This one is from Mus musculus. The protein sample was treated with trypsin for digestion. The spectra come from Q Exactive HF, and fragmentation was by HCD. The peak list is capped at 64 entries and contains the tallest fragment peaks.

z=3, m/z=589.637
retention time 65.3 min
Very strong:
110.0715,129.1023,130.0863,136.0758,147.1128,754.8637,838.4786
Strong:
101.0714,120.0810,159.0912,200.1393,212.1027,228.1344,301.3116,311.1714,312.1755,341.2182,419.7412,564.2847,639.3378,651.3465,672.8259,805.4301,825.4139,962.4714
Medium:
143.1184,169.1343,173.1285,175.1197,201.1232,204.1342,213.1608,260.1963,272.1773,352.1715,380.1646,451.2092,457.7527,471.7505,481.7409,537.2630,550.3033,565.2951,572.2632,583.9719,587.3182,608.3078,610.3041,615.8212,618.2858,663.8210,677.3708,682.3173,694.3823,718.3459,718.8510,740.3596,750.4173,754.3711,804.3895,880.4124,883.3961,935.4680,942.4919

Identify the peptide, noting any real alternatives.
GGQHALLQHWSEYIK
ID confidence: 99%

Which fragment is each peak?
imm(H): 110.0715
y(1): 147.1128
y(1)-H2O: 129.1023
imm(Y): 136.0758
y(1)-NH3: 130.0863
imm(W): 159.0912
b(12) 2+: 672.8259
y(6): 825.4139
imm(Q): 101.0714
y(5): 639.3378
b(8): 805.4301
y(5)-H2O 2+: 311.1714
b(6): 564.2847
y(7): 962.4714
b(7): 677.3708
y(7) 2+: 481.7409
y(2): 260.1963
b(5): 451.2092
a(4): 352.1715
y(11) 2+: 694.3823
b(12)-H2O 2+: 663.8210
y(8)-NH3 2+: 537.2630
precursor-NH3 3+: 583.9719
b(9): 942.4919
b(4): 380.1646
b(13) 2+: 754.3711
b(9) 2+: 471.7505
b(11) 2+: 608.3078

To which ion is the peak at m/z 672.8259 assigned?
The ion at m/z 672.8259 is b(12) 2+, corresponding to the first 12 residues (GGQHALLQHWSE), charge 2+.